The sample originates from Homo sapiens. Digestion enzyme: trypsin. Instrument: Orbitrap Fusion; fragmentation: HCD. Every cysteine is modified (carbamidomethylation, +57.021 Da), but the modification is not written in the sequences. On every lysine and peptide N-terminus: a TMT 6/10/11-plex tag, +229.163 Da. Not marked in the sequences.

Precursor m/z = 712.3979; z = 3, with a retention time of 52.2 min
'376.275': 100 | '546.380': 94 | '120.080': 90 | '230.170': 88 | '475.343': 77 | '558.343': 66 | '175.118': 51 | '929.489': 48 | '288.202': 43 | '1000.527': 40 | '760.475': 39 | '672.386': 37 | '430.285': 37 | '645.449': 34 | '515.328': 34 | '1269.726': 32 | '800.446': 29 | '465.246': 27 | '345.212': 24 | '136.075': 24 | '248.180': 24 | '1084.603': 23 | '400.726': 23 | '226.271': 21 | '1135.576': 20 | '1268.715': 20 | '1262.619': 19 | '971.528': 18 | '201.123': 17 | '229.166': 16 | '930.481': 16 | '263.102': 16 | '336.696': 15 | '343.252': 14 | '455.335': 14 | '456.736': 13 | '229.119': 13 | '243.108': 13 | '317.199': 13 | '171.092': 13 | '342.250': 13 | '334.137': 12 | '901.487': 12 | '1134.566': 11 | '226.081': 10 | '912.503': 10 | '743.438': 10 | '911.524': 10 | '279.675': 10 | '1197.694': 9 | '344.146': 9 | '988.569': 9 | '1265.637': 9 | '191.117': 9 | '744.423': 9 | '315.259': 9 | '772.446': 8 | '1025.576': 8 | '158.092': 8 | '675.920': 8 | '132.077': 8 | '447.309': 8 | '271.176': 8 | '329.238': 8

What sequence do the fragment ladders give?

Taking the precursor at m/z 712.3979 with its charge of 3+, we get a neutral mass of 2134.172 Da.

y series, C-terminal residue first, counted from water plus a proton (19.018):
y1 376.275: +357.257 = K(+229.16)
y2 475.343: +99.068 = V
y3 546.380: +71.037 = A
y4 645.449: +99.069 = V
y5 760.475: +115.026 = D
Intact peptide (MH+) less the final y ion: 1374.70 = a stretch that the mass alone does not identify

With a proton (1.007) as the starting point, the b ladder from the N-terminus reads:
b1 317.199: +316.192 = S with the terminal +229.16
b2 430.285: +113.086 = L/I
b3 558.343: +128.058 = Q
b4 672.386: +114.043 = N
b5 800.446: +128.060 = Q
b6 929.489: +129.043 = E
b7 1000.527: +71.038 = A
b9 1262.619: +262.092 = a gap (could be D + F, or M + M, in either order)

The complement of y 760.475 lies 113.09 from b 1262.619: L/I

So far the sequence reads SLQNQEA[gap 262.092]LDVAVK, with masses in place of the unread parts. L is written for L/I.

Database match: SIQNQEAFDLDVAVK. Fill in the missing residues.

262.092 Da is FD, whose residues add up to 262.095.
The whole peptide comes to 2134.168 Da, against 2134.172 measured.

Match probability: 0.99
Assigned peaks:
  376.275 y1
  475.343 y2
  546.380 y3
  645.449 y4
  760.475 y5
  317.199 b1
  430.285 b2
  558.343 b3
  672.386 b4
  800.446 b5
  929.489 b6
  1000.527 b7
  1262.619 b9
  901.487 y14-NH3(2+)
  772.446 a5
  201.123 int. DL-CO
  229.119 int. DL
  243.108 int. QN
  263.102 int. FD
  334.137 int. AFD
  344.146 int. DLD
  120.080 imm. F
  230.170 whole tag